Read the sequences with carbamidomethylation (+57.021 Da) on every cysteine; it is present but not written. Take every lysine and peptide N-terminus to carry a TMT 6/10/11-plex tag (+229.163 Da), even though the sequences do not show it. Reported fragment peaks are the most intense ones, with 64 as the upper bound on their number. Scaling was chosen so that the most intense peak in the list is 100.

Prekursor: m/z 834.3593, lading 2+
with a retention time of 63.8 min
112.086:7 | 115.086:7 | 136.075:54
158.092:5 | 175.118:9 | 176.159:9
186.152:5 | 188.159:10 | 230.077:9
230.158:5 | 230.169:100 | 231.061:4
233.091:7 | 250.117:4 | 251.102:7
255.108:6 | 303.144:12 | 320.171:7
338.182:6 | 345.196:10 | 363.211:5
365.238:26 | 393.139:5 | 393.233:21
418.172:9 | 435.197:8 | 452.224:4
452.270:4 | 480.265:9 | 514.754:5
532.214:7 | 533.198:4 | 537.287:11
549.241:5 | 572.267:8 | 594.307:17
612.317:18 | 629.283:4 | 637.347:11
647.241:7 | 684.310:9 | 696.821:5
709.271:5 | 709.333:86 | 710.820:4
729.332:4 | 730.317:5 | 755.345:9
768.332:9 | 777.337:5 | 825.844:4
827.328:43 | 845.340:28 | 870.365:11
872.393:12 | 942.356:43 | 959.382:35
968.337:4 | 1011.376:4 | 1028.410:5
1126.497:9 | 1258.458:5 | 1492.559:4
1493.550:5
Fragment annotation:
959.382  y7
393.233  b1
480.265  b2
537.287  b3
594.307  b4
709.333  b5
872.393  b6
514.754  b7^2
572.267  b8^2
629.283  b9^2
710.820  b10^2
768.332  b11^2
230.077  y2-18
231.061  y2-17
393.139  y3-18
942.356  y7-17
1258.458  y11-17
1126.497  b8-17
365.238  a1
452.270  a2
825.844  prec-17^2
320.171  YR internal
435.197  N(+0.98)YR internal
549.241  YRDN internal
112.086  imm(R-17)
136.075  imm(Y)
230.169  tag ion
Candidate peptides:
  YSGGN(+0.98)YRDNYDN (0.99)
PTMs: deamidation on N5
Elemental formula: C68[13C]4H99N18[15N]O27
Monoisotopic mass: 1666.7062 Da
Precursor error: -1.3 ppm
Intensity explained: 62%
Protein: RNA-binding protein 3 (RBM3, P98179)
Residues: 146-157
Organism: Homo sapiens
Measured neutral mass: 1666.704 Da

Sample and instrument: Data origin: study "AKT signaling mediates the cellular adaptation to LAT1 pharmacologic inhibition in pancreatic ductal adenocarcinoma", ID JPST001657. Sampled organism(s): Homo sapiens. The sample: strain: MIA PaCa-2; material: cells. Enzyme used for proteolysis: trypsin. Acquired on Q Exactive.